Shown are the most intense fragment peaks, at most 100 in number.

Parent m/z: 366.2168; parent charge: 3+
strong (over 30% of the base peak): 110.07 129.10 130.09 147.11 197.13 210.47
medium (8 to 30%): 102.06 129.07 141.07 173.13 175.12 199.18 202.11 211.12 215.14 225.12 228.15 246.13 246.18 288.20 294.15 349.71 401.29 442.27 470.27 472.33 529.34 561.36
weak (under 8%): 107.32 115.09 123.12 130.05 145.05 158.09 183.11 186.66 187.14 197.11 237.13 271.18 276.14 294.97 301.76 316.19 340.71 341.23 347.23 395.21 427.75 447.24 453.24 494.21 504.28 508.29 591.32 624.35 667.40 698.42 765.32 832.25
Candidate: ELGVHTITVK, 0.99
Modifications: none; Chemical formula: C49H85N13O15; Theoretical neutral mass: 1095.6288 Da; Mass error: -0.2 ppm; Bond coverage: 6 of 9; Protein: Ktr system potassium uptake protein C (ktrC, P39760); Position in protein: 90-99; Species: Bacillus subtilis
Annotated peaks: 147.11 is y1, 246.18 is y2, 347.23 is y3, 561.36 is y5, 698.42 is y6, 349.71 is y6^2, 427.75 is y8^2, 129.10 is y1-H2O, 130.09 is y1-NH3, 340.71 is y6-H2O^2, 225.12 is b2-H2O, 102.06 is a1, 215.14 is a2, 294.15 is int GVH, 316.19 is int TIT, 453.24 is int HTIT, 110.07 is imm. H

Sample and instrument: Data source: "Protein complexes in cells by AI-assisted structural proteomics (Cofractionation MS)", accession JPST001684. The sample was obtained from Bacillus subtilis subsp. subtilis str. 168. Sample conditions: strain: 168. Proteolysis: trypsin. Recorded on Q Exactive.